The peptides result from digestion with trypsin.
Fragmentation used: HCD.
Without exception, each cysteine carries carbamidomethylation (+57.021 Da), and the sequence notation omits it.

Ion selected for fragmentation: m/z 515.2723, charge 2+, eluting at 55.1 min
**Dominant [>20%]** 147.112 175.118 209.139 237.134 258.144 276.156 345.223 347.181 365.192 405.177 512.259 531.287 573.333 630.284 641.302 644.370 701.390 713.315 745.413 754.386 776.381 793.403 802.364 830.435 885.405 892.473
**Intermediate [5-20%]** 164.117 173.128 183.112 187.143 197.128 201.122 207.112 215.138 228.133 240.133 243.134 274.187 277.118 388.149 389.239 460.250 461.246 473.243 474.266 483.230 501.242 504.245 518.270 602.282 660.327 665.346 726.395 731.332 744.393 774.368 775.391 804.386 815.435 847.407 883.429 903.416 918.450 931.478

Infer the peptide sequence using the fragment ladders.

The neutral mass of the precursor (m/z 515.2723, 2+) is 1028.530 Da.

y fragments, read from the C-terminus, starting with one water and one proton (19.018):
y1 147.112: +128.094 = K
y2 276.156: +129.044 = E
y3 389.239: +113.083 = L/I
y5 665.346: +276.107 = a gap that could be E + F
y6 793.403: +128.057 = Q
y7 892.473: +99.070 = V
The whole peptide (MH+) lies 137.06 above the last y ion, matching H

b ladder, read from the N-terminal end, beginning with a proton (1.007):
b2 237.134: +236.127 = a gap that could be H + V
b3 365.192: +128.058 = Q
b4 512.259: +147.067 = F
b5 641.302: +129.043 = E
b6 754.386: +113.084 = L/I
b7 883.429: +129.043 = E
Whole peptide (MH+, less water) minus the last b ion: 128.10 = K

Matched peptide: HVQFEIEK. Calculated mass: 1028.529 Da. The ladders do not distinguish L from I.

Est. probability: 99%
What each peak is:
* 147.112 = y1
* 276.156 = y2
* 389.239 = y3
* 665.346 = y5
* 793.403 = y6
* 892.473 = y7
* 237.134 = b2
* 365.192 = b3
* 512.259 = b4
* 641.302 = b5
* 754.386 = b6
* 883.429 = b7
* 258.144 = y2-18
* 775.391 = y6-18
* 776.381 = y6-17
* 347.181 = b3-18
* 209.139 = a2
* 726.395 = a6
* 215.138 = int. EI-28
* 228.133 = int. VQ
* 243.134 = int. EI
* 277.118 = int. FE
* 405.177 = int. QFE
* 504.245 = int. VQFE